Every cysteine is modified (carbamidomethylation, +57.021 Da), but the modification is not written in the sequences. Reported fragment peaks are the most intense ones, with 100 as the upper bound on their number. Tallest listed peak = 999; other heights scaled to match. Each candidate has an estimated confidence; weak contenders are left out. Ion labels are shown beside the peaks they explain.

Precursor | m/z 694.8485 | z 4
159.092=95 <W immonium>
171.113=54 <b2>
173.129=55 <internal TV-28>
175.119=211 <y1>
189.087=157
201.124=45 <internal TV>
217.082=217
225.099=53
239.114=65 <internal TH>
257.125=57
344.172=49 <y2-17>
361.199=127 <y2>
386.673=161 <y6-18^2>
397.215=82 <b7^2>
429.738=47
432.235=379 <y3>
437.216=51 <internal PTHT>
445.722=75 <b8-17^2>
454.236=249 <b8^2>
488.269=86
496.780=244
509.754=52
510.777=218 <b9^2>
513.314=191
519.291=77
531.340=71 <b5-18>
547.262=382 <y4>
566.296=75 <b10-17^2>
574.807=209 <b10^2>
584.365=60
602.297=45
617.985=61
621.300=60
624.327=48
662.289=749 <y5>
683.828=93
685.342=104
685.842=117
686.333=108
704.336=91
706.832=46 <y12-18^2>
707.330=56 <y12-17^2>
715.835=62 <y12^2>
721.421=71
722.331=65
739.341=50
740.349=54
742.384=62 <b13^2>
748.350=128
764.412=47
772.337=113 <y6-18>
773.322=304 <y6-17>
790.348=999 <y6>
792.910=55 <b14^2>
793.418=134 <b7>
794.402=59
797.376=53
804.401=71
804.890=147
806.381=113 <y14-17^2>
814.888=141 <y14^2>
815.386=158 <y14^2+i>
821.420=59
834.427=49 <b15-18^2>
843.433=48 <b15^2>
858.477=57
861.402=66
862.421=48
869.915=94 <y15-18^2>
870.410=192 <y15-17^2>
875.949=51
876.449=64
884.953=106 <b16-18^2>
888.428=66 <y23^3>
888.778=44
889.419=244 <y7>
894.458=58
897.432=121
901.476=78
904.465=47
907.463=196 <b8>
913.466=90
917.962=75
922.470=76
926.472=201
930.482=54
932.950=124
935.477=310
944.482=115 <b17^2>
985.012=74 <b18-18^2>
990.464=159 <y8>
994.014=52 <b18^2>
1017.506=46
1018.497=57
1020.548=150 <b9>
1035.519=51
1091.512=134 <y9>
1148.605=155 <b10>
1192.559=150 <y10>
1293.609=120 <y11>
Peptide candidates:
- IGLKHEDNIQPTHTTTTVQDDAWR (99%)
Calculated monoisotopic mass: 2775.3576 Da
Matched intensity: 63%
Backbone bonds with an ion: 18 of 23
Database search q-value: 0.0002
Measured neutral mass: 2775.365 Da

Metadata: Sample species: Arabidopsis thaliana. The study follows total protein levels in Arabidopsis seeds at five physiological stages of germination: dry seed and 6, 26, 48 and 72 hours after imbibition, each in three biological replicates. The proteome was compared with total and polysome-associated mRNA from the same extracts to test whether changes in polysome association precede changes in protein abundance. Sample details: strain: Columbia-0; material: germinating seeds; genotype: wild type; extract: total protein, chloroform/methanol precipitation, tryptic digest. enzyme=trypsin. The measurements used Q Exactive HF as the mass spectrometer and HCD for fragmentation.